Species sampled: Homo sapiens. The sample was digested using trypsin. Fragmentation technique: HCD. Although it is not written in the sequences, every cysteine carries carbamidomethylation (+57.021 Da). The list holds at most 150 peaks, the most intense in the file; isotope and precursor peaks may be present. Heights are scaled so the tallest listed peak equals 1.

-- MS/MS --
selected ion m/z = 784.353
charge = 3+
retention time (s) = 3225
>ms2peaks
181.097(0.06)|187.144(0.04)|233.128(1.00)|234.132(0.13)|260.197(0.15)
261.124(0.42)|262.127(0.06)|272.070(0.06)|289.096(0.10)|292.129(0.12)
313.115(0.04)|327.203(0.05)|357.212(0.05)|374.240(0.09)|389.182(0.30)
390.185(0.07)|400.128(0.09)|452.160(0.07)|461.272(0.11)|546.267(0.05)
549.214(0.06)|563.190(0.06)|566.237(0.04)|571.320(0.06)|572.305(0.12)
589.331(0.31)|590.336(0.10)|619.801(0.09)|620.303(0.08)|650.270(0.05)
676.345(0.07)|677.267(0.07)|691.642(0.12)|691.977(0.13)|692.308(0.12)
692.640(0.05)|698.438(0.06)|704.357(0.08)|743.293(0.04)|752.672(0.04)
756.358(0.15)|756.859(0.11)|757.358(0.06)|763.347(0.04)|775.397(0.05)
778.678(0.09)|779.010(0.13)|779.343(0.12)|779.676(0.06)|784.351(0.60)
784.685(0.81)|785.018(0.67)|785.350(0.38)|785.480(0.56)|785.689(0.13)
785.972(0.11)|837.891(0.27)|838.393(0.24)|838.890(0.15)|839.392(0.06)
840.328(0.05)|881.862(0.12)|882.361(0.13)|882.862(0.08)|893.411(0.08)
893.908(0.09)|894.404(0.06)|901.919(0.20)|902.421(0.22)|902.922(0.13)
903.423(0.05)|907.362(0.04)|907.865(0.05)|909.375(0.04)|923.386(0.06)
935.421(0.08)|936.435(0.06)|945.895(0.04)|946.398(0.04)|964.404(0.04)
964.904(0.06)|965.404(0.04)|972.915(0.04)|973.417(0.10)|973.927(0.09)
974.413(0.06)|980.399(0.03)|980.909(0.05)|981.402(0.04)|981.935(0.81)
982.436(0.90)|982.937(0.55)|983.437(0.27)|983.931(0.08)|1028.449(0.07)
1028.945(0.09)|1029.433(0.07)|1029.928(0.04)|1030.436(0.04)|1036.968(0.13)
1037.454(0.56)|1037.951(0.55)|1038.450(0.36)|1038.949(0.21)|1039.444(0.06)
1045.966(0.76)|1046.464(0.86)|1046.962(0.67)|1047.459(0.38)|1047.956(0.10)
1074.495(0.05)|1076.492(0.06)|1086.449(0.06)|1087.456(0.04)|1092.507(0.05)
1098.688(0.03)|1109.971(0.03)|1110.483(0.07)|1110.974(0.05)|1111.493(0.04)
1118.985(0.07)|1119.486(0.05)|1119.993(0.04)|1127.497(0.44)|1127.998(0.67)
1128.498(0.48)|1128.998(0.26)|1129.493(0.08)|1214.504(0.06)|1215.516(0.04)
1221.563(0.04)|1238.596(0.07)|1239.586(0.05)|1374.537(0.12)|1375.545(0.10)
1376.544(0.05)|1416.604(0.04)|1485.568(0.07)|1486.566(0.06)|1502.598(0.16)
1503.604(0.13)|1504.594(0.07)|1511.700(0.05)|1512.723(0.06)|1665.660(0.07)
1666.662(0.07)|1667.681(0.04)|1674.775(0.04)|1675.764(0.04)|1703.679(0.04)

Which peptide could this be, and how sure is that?
PYQCQYCIFRCADQSNLK
How sure: confident, 99%

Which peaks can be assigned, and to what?
233.128 = a2+; 234.132 = a2+ 13C; 260.197 = y2+; 261.124 = b2+; 262.127 = b2+ 13C; 289.096 = internal-QC; 292.129 = internal-YQ; 357.212 = y3-NH3+; 374.240 = y3+; 389.182 = b3+; 390.185 = b3+ 13C; 452.160 = internal-YQC; 461.272 = y4+; 546.267 = y9++; 549.214 = b4+; 571.320 = y5-H2O+; 572.305 = y5-NH3+; 589.331 = y5+; 590.336 = y5+ 13C; 619.801 = y10++; 620.303 = y10++ 13C; 676.345 = y11++; 677.267 = b5+; 704.357 = y6+; 756.358 = y12++; 756.859 = y12++ 13C; 757.358 = y12++ 13C2; 775.397 = y7+; 778.678 = prec-NH3+++; 779.010 = prec-NH3+++ 13C; 779.343 = prec-NH3+++ 13C2; 779.676 = prec-NH3+++ 13C3; 784.351 = prec+++; 784.685 = prec+++ 13C; 785.018 = prec+++ 13C2; 785.350 = prec+++ 13C3; 837.891 = y13++; 838.393 = y13++ 13C; 838.890 = y13++ 13C2; 839.392 = y13++ 13C3; 840.328 = b6+; 881.862 = b13++; 882.361 = b13++ 13C; 882.862 = b13++ 13C2; 893.411 = y14-NH3++; 893.908 = y14-NH3++ 13C; 894.404 = y14-NH3++ 13C2; 901.919 = y14++; 902.421 = y14++ 13C; 902.922 = y14++ 13C2; 903.423 = y14++ 13C3; 935.421 = y8+; 945.895 = b14++; 946.398 = b14++ 13C; 973.417 = y15-NH3++; 980.399 = b15-H2O++; 980.909 = b15-H2O++ 13C; 981.402 = b15-H2O++ 13C2; 981.935 = y15++; 982.436 = y15++ 13C; 982.937 = y15++ 13C2; 983.437 = y15++ 13C3; 1036.968 = y16-H2O++; 1037.454 = y16-NH3++; 1037.951 = y16-NH3++ 13C; 1038.450 = y16-NH3++ 13C2; 1038.949 = y16-NH3++ 13C3; 1045.966 = y16++; 1046.464 = y16++ 13C; 1046.962 = y16++ 13C2; 1047.459 = y16++ 13C3; 1074.495 = y9-NH3+; 1118.985 = y17-NH3++; 1119.486 = y17-NH3++ 13C; 1119.993 = y17-NH3++ 13C2; 1127.497 = y17++; 1127.998 = y17++ 13C; 1128.498 = y17++ 13C2; 1128.998 = y17++ 13C3; 1221.563 = y10-NH3+; 1238.596 = y10+; 1511.700 = y12+; 1674.775 = y13+

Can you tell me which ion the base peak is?
m/z: 233.128 | Ion: a2+ | Description: the first 2 residues (PY), charge 1+, minus CO